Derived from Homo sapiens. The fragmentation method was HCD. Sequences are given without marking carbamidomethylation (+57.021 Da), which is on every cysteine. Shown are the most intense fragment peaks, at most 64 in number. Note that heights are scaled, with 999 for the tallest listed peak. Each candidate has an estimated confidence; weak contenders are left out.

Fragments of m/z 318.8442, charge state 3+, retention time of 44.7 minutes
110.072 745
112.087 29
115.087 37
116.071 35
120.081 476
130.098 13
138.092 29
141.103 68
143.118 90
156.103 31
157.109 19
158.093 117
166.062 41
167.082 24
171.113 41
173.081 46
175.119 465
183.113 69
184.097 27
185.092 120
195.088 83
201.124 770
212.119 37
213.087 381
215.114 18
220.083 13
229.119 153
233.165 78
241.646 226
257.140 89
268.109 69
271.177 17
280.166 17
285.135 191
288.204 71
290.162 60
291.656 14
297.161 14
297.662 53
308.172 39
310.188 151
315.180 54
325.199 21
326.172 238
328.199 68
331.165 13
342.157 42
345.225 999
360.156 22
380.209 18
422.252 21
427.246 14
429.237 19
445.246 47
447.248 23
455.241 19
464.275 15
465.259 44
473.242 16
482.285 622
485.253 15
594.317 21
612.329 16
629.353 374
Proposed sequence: PDLFHGLR - high, 99%
Monoisotopic mass: 953.5083 Da; Error: +2.6 ppm; Source protein: Leucine-rich repeat transmembrane neuronal protein 1 (LRRTM1, Q86UE6); Location: 154-161; Protein's organism: Homo sapiens; Measured neutral mass: 953.511 Da
Peak assignments: y3 at 345.225, int DL-CO at 201.124, Imm-H at 110.072, y4 at 482.285, Imm-F at 120.081, y1 at 175.119, b2 at 213.087, y5 at 629.353, b3 at 326.172, y4++ at 241.646, int FH at 285.135, int DL at 229.119, a2 at 185.092, y1-NH3 at 158.093, int GL-CO at 143.118, int FH-CO at 257.140, int HG at 195.088, y2 at 288.204, y3-NH3 at 328.199, y5++ at 315.180, a4 at 445.246, y4-NH3 at 465.259, int FHG at 342.157, int GL at 171.113, int HGL at 308.172, Imm-R-NH3 at 112.087, int LFHG at 455.241, y1-H2O at 157.109, y7++ at 429.237, y2-NH3 at 271.177, b4 at 473.242, y5-NH3 at 612.329, y4-H2O at 464.275